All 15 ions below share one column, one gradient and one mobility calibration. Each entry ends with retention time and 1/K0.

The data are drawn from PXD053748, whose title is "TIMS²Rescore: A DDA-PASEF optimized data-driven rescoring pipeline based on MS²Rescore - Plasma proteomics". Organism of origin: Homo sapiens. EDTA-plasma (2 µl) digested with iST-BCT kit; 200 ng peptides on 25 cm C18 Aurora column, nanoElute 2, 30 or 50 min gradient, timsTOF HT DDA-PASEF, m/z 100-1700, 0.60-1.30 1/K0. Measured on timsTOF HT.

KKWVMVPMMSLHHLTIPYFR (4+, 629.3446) RT 50.9 min; 1/K0 = 0.953
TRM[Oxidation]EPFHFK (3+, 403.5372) RT 20.4 min; 1/K0 = 0.763
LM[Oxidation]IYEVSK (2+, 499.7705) RT 34.1 min; 1/K0 = 0.863
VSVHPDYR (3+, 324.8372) RT 12.7 min; 1/K0 = 0.711
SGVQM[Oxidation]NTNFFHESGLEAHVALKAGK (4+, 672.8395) RT 45.2 min; 1/K0 = 0.946
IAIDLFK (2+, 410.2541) RT 49.8 min; 1/K0 = 0.742
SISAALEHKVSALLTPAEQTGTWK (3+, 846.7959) RT 50.6 min; 1/K0 = 1.038
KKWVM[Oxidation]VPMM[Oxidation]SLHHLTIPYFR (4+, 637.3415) RT 48.9 min; 1/K0 = 0.947
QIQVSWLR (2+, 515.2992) RT 47.8 min; 1/K0 = 0.870
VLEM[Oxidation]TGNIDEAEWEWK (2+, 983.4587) RT 49.0 min; 1/K0 = 1.145
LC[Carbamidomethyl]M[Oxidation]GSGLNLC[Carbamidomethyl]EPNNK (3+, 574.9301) RT 33.5 min; 1/K0 = 0.874
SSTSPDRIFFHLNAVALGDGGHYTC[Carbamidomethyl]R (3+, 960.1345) RT 48.8 min; 1/K0 = 1.142
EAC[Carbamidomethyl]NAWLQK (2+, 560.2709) RT 27.1 min; 1/K0 = 0.881
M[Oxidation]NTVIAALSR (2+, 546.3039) RT 39.7 min; 1/K0 = 0.898
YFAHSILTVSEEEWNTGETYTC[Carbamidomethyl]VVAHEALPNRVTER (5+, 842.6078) RT 51.1 min; 1/K0 = 1.027